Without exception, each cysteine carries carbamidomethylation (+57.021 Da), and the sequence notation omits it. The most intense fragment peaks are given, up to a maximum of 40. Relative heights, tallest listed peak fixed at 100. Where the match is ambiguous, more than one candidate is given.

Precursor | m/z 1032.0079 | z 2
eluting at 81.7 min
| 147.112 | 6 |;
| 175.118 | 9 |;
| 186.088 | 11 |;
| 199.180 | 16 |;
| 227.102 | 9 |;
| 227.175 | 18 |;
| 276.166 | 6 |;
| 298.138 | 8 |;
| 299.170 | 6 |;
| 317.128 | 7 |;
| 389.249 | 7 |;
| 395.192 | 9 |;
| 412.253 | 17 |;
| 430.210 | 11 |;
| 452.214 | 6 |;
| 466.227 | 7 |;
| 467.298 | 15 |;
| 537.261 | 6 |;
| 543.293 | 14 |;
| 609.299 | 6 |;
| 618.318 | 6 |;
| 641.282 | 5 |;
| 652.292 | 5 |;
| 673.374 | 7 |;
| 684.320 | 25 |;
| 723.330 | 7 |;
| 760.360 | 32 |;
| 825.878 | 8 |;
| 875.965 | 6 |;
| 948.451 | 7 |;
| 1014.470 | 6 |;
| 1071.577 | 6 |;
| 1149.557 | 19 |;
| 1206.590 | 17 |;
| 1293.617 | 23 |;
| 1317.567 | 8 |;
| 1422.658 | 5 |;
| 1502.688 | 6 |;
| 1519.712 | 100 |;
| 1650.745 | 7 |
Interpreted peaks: 175.12 -> y1 | 276.17 -> y2 | 389.25 -> y3 | 673.37 -> y5 | 1149.56 -> y9 | 1206.59 -> y10 | 1293.62 -> y11 | 1422.66 -> y12 | 1519.71 -> y13 | 760.36 -> y13++ | 1650.75 -> y14 | 825.88 -> y14++ | 227.18 -> b2 | 412.25 -> b4 | 543.29 -> b5 | 948.45 -> y7-NH3 | 1502.69 -> y13-NH3 | 199.18 -> a2 | 186.09 -> AN internal | 227.10 -> PE internal | 299.17 -> IAN internal | 317.13 -> ANM internal | 430.21 -> IANM internal
Peptide candidates:
  LIANMPESGPSYEFHLTR as its M+1 isotope (prob. 90%)
PTMs: none
Monoisotopic mass: 2060.9990 Da
Explained intensity: 72%
Backbone bonds with an ion: 11 of 17
Measured neutral mass: 2062.001 Da (M+1 peak)

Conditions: The sample originates from Homo sapiens. Conditions of this sample: material: colon mucosal biopsy (sigmoid colon); clinical group: healthy; treatment: RNAlater; time: 0 min before stabilization; method: label-free nanoLC-MS/MS, Q Exactive Plus, positive HCD. The digest was prepared with trypsin. The fragments were produced by HCD.